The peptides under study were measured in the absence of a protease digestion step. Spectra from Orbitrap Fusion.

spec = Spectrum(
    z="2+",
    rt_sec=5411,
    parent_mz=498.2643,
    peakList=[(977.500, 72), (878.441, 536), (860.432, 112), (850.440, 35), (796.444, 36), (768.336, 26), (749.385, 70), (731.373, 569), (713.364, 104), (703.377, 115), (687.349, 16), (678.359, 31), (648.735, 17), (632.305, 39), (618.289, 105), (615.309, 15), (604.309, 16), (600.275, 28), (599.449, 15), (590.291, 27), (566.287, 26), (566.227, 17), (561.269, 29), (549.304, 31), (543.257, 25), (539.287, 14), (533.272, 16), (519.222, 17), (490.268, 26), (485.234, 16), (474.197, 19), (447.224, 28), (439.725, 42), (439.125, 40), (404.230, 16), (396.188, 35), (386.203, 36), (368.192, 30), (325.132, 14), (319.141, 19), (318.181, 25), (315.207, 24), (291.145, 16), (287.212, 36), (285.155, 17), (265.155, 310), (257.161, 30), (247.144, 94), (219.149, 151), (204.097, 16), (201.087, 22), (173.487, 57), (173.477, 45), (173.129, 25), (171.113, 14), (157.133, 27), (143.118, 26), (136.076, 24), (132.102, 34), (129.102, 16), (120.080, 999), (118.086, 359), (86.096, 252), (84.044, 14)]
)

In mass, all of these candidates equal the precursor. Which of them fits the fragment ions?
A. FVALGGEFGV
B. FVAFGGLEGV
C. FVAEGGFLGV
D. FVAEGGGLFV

The answer is D.

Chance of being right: 99%
Fragment ions: y1 (118.086) | y2 (265.155) | y6 (549.304) | y8 (749.385) | b2 (247.144) | b3 (318.181) | b4 (447.224) | b6 (561.269) | b7 (618.289) | b8 (731.373) | b9 (878.441) | b6-H2O (543.257) | b7-H2O (600.275) | b8-H2O (713.364) | b9-H2O (860.432) | a2 (219.149) | a6 (533.272) | a7 (590.291) | a8 (703.377) | int(VA-CO) (143.118) | int(VA) (171.113) | int(AE) (201.087) | int(GGGL) (285.155) | Imm-E-H2O (84.044) | Imm-L/I (86.096) | Imm-F (120.080)